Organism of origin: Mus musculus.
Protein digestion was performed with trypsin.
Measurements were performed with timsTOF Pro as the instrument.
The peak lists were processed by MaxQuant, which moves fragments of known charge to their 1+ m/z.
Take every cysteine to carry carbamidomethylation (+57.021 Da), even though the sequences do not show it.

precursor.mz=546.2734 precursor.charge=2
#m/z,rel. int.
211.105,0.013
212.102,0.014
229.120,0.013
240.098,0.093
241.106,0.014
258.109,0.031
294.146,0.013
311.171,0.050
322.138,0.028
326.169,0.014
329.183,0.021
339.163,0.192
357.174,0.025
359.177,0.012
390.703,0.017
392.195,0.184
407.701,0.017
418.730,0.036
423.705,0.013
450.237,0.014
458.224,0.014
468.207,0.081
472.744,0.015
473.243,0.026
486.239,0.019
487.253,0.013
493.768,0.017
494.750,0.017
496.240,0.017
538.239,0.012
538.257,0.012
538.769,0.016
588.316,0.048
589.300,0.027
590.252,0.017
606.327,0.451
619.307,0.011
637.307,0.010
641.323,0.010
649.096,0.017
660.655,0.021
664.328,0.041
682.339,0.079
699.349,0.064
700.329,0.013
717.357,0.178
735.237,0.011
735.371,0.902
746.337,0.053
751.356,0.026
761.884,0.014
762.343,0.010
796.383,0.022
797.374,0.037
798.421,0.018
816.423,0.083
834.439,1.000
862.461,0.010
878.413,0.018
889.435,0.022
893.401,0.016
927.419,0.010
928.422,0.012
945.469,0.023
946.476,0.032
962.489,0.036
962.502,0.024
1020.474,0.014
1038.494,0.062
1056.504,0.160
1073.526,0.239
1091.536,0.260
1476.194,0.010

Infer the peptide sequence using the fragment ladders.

Converting the precursor at m/z 546.2734 (2+) to neutral mass gives 1090.532 Da.

The y ions, taken from the C-terminus, build up from water plus a proton (19.018):
y? 392.195: +373.177 = residues left unassigned
y? 606.327: +214.132 = a gap that could be L/I + T
y? 735.371: +129.044 = E
y? 834.439: +99.068 = V
y? 962.502: +128.063 = Q
The whole peptide (MH+) lies 129.04 above the last y ion, matching E

Reading from the N-terminal end, the b series starts at a proton (1.007):
b2 258.109: +257.102 = a gap that could be A + W, or C(+57.02) + P, or E + Q
b3 357.174: +99.065 = V

Sequence with mass gaps: EQVE[gap 214.132][gap 373.177].

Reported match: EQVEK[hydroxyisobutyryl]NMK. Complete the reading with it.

Gap 214.132 -> K[hydroxyisobutyryl] (214.132)
Gap 373.177 -> NMK (373.178)
The peptide's calculated mass is 1090.533 Da.

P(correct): 0.90
Peak identities: 229.120 (internal-VE), 240.098 (b2-H2O), 258.109 (b2), 329.183 (a3), 339.163 (b3-H2O), 357.174 (b3), 392.195 (y3), 407.701 (b6++), 458.224 (internal-EK[hydroxyisobutyryl]N), 468.207 (b4-H2O), 472.744 (y7-H2O++), 473.243 (y7-NH3++), 588.316 (y4-H2O), 589.300 (y4-NH3), 606.327 (y4), 682.339 (b5-H2O), 717.357 (y5-H2O), 735.371 (y5), 796.383 (b6-H2O), 797.374 (b6-NH3), 816.423 (y6-H2O), 834.439 (y6), 927.419 (b7-H2O), 928.422 (b7-H2O isotope), 945.469 (y7-NH3), 962.502 (y7), 1091.536 (precursor)